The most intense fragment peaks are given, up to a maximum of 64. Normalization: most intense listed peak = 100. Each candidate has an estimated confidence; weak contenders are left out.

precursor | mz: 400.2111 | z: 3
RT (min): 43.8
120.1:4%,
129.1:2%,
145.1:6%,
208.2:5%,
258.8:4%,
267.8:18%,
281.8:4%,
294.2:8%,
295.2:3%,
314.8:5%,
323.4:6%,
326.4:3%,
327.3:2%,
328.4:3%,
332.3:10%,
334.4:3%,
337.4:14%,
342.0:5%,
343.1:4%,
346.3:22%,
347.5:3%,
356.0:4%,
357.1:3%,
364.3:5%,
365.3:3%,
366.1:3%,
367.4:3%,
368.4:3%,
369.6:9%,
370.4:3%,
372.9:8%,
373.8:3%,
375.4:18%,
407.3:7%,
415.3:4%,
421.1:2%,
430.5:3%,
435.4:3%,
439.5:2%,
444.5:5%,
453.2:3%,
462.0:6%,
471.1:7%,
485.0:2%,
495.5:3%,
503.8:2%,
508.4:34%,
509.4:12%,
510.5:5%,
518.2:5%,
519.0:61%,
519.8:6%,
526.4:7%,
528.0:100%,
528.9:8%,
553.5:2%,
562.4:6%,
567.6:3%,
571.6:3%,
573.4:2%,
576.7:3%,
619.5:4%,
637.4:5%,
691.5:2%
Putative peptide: GSNRFETLFK (0.99)
PTMs: none; Elemental formula: C54H83N15O16; Calculated monoisotopic mass: 1197.6142 Da; Precursor mass error: -2.3 ppm; Explained intensity: 57%; Order not fixed by the main ion series: G1-S2, N3-R4, F9-K10
Peak assignments:
| m/z | ion |
|---|---|
| 528.0 | y8^2+ |
| 519.0 | y8-H2O^2+ |
| 508.4 | y4 |
| 346.3 | b6^2+ |
| 375.4 | y9-H2O^3+ |
| 337.4 | b6-H2O^2+ |
| 509.4 | y4 isotope |
| 294.2 | y2 |
| 407.3 | y3 |
| 145.1 | b2 |
| 637.4 | y5 |
| 120.1 | Imm-F |
| 415.3 | b4 |

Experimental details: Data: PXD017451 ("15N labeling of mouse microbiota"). Sample details: organism: Mus musculus gut microbiota; material: stool; treatment: 15N-labelled diet; mixture: labelled sample plus unlabelled day 0 reference. Proteolysis: trypsin. MS/MS on LTQ Orbitrap Elite, fragmentation by CID. MS2 resolution: low (0.5 m/z tolerance).